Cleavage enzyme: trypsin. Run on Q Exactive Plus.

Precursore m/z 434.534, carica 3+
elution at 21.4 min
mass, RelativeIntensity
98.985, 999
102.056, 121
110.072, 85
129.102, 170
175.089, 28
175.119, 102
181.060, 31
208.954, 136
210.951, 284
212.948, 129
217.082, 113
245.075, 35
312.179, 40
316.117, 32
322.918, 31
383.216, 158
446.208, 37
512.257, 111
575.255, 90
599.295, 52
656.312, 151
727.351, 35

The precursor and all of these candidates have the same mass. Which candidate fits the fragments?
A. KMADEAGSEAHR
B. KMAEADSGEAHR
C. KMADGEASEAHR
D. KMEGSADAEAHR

Candidate A, KMADEAGSEAHR.

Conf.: 99%
Peak assignments:
- 102.06: E immonium
- 110.07: H immonium
- 175.12: y1
- 312.18: y2
- 316.12: internal-ADE
- 383.22: y3
- 446.21: b4
- 512.26: y4
- 575.26: b5
- 599.30: y5
- 656.31: y6
- 727.35: y7